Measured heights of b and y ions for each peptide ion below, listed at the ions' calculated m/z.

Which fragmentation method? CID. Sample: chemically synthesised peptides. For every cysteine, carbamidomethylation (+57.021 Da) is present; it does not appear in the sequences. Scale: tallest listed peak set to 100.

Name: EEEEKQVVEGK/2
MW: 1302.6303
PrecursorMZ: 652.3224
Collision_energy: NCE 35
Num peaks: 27
204.134 72 y2
259.092 29 b2
323.140 1 b5(2+)
330.190 1 y6(2+)
333.177 67 y3
387.169 2 b6(2+)
388.135 9 b3
394.237 12 y7(2+)
432.245 92 y4
458.759 40 y8(2+)
486.238 1 b8(2+)
517.178 14 b4
523.280 71 y9(2+)
531.314 72 y5
579.270 22 b10(2+)
587.801 90 y10(2+)
645.273 12 b5
659.372 53 y6
773.331 16 b6
787.467 100 y7
872.400 36 b7
916.510 80 y8
971.468 55 b8
1045.552 48 y9
1100.511 92 b9
1157.532 23 b10
1174.595 2 y10

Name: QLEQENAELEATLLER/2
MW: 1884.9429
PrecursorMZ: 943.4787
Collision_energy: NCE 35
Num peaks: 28
304.162 11 y2
371.193 11 b3
417.246 43 y3
499.251 7 b4
530.330 46 y4
537.295 2 y9(2+)
628.294 9 b5
631.377 60 y5
702.414 100 y6
742.337 7 b6
813.374 20 b7
822.907 10 y14(2+)
831.457 92 y7
879.449 10 y15(2+)
944.541 1 y8
1055.500 24 b9
1073.584 82 y9
1144.621 44 y10
1184.543 21 b10
1255.580 14 b11
1258.664 65 y11
1356.628 12 b12
1387.706 30 y12
1469.712 9 b13
1515.765 22 y13
1582.796 6 b14
1644.807 17 y14
1711.839 4 b15

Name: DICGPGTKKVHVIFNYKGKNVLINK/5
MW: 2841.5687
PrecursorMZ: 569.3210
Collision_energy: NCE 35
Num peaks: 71
229.118 50 b2
244.166 7 y4(2+)
261.156 9 y2
293.700 1 y5(2+)
338.554 2 y9(3+)
350.721 2 y6(2+)
374.240 17 y3
389.149 22 b3
398.541 5 b11(3+)
414.769 4 y7(2+)
415.197 4 b8(2+)
431.564 4 b12(3+)
443.279 17 y8(2+)
446.170 5 b4
469.259 7 b13(3+)
479.245 8 b9(2+)
487.324 26 y4
507.327 19 y9(2+)
517.640 21 y13(3+)
518.282 11 b14(3+)
528.779 7 b10(2+)
556.296 24 b15(3+)
586.392 15 y5
588.859 8 y10(2+)
596.349 36 y15(3+)
597.308 17 b11(2+)
600.245 100 b6
610.650 19 b16(3+)
629.372 35 y16(3+)
645.880 50 y11(2+)
646.843 37 b12(2+)
653.349 20 b17(3+)
672.356 30 b18(3+)
700.435 15 y6
701.292 13 b7
703.385 14 b13(2+)
715.054 38 b19(3+)
719.414 49 y12(2+)
767.458 16 y20(3+)
775.956 48 y13(2+)
776.919 22 b14(2+)
799.809 37 y21(3+)
818.816 10 y22(3+)
823.786 30 b22(3+)
825.490 26 y14(2+)
828.530 8 y7
829.387 15 b8
833.940 7 b15(2+)
861.481 2 b23(3+)
885.552 11 y8
894.020 3 y15(2+)
899.495 1 b24(3+)
915.472 5 b16(2+)
943.554 2 y16(2+)
957.482 3 b9
979.519 1 b17(2+)
1007.602 1 y17(2+)
1008.030 1 b18(2+)
1013.647 1 y9
1056.551 2 b10
1071.649 1 y18(2+)
1072.078 1 b19(2+)
1122.173 1 y19(2+)
1176.710 1 y10
1178.633 1 b21(2+)
1193.609 1 b11
1227.721 1 y22(2+)
1290.753 1 y11
1291.717 1 b23(2+)
1292.678 1 b12
1348.739 1 b24(2+)

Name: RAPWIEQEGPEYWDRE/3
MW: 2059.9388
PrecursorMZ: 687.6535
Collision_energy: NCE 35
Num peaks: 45
210.098 1 y3(2+)
228.146 3 b2
256.142 1 b4(2+)
303.138 1 y4(2+)
304.162 9 y2
312.684 3 b5(2+)
325.198 2 b3
377.206 13 b6(2+)
384.669 6 y5(2+)
419.188 28 y3
441.235 11 b7(2+)
449.190 2 y6(2+)
497.717 100 y7(2+)
505.756 90 b8(2+)
511.278 17 b4
526.228 80 y8(2+)
534.267 83 b9(2+)
582.793 7 b10(2+)
590.749 15 y9(2+)
605.268 73 y4
624.362 46 b5
647.315 33 b11(2+)
654.778 20 y10(2+)
719.299 23 y11(2+)
728.846 94 b12(2+)
753.404 27 b6
768.331 39 y5
775.842 7 y12(2+)
821.886 30 b13(2+)
868.881 3 y13(2+)
879.400 30 b14(2+)
881.463 18 b7
897.374 6 y6
917.408 19 y14(2+)
957.450 69 b15(2+)
994.427 51 y7
1010.505 35 b8
1051.448 55 y8
1067.527 39 b9
1164.580 1 b10
1180.491 11 y9
1293.622 2 b11
1308.549 3 y10
1437.592 2 y11
1456.686 1 b12